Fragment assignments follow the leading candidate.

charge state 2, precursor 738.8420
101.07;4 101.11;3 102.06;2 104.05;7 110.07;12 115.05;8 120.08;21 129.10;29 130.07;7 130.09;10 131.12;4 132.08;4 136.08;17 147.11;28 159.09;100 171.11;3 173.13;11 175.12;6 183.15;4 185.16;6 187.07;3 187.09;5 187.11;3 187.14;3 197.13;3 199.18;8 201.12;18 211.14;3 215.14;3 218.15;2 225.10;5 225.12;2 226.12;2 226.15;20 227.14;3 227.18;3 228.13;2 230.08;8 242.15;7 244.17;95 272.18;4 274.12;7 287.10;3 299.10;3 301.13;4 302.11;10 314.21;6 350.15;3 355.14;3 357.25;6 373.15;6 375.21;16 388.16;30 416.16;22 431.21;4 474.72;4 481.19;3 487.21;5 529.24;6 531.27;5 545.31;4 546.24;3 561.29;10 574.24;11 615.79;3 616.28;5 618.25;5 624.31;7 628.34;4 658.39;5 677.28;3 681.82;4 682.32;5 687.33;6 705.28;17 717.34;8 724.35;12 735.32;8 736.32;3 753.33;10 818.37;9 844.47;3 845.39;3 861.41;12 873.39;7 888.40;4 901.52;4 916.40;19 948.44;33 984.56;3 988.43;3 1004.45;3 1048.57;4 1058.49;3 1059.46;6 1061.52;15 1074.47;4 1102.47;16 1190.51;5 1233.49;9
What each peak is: imm(K) 101.11, imm(M) 104.05, imm(H) 110.07, b1 115.05, y1-H2O 129.10, y1-NH3 130.09, imm(Y) 136.08, y1 147.11, imm(W) 159.09, int. LS-CO 173.13, int. LS 201.12, int. SH 225.10, y2-H2O 226.15, y2-NH3 227.14, b2 230.08, y2 244.17, int. DW-CO 274.12, int. HY 301.13, int. DW 302.11, int. YW 350.15, y3 375.21, a3 388.16, b3 416.16, y6(2+) 431.21, y7(2+) 474.72, int. YWM 481.19, int. HYW 487.21, b4 529.24, y8(2+) 531.27, y4 561.29, int. SHYW 574.24, y9-NH3(2+) 615.79, b5 616.28, int. HYWM 618.25, y9(2+) 624.31, y10(2+) 681.82, y10(2+) iso1 682.32, y5 724.35, b6-H2O 735.32, b6 753.33, y6 861.41, a7 888.40, b7 916.40, y7 948.44, y8 1061.52, b8 1102.47
Suggested sequence: [Carbamyl]-ADWLSHYWMPK, 0.99
Modified residues: carbamylation on the N-terminus
Formula: C70H93N17O17S
Calculated mass: 1475.6656 Da
Error: +2.6 ppm
Protein's organism: Homo sapiens
Precursor neutral mass: 1475.669 Da
Residues the ladder does not order: none

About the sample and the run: Biological source: Homo sapiens. Sample details: material: cell line; strain: SNU119. The digesting enzyme was trypsin. The fragments were produced by HCD.